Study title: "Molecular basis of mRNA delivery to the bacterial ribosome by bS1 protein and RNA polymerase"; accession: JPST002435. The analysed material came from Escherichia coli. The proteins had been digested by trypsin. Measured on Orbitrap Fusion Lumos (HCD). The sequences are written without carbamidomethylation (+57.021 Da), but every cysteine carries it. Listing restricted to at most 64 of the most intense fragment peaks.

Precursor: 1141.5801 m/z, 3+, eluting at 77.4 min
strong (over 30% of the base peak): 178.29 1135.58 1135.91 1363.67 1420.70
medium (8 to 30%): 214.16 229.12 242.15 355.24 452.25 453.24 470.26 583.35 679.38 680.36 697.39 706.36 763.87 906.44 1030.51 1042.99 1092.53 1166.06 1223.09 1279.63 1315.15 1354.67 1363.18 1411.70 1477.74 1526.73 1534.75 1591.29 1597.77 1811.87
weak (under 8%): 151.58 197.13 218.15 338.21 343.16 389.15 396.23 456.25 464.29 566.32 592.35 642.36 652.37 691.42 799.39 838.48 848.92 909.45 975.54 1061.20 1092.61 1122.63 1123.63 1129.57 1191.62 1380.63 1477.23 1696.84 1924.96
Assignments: a2 at 214.16 | y2 at 218.15 | internal LD at 229.12 | b2 at 242.15 | b3-NH3 at 338.21 | internal DLN at 343.16 | b3 at 355.24 | internal CID at 389.15 | internal LNPA at 396.23 | b4-H2O at 452.25 | b4-NH3 at 453.24 | internal LDLN at 456.25 | y4 at 464.29 | b4 at 470.26 | b5-NH3 at 566.32 | b5 at 583.35 | y5 at 592.35 | internal PALNFV at 642.36 | b6-H2O at 679.38 | b6-NH3 at 680.36 | y6 at 691.42 | b6 at 697.39 | y12^2 at 706.36 | y13^2 at 763.87 | y14^2 at 799.39 | y7 at 838.48 | y15^2 at 848.92 | y16^2 at 906.44 | y8 at 975.54 | y18^2 at 1042.99 | y28^3 at 1061.20 | y19^2 at 1092.53 | b10 at 1092.61 | parent-H2O^3 at 1135.58 | parent-NH3^3 at 1135.91 | y20^2 at 1166.06 | y10 at 1191.62 | y21^2 at 1223.09 | y22^2 at 1279.63 | y23^2 at 1315.15 | y24^2 at 1363.67 | y12 at 1411.70 | y25^2 at 1420.70 | y26^2 at 1477.23 | y26^2+i at 1477.74 | y13 at 1526.73 | y27^2 at 1534.75 | y28^2 at 1591.29 | y14 at 1597.77 | y15 at 1696.84 | y16 at 1811.87 | y17 at 1924.96
Match: QILDLNPALNFVCIDVAN[+0.9840]GYSEHFVQFVAK [near certain, 99%]
Precursor mass error: +4.9 ppm | Explained intensity: 86% | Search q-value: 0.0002 | Protein: GMP reductase (guaC, Q8X984) | Protein positions: 115-144 | Protein's organism: Escherichia coli | Precursor neutral mass: 3421.718 Da | Order not shown by the fragments: Q1-I2, G19-Y20, S21-E22, F27-V28, A29-K30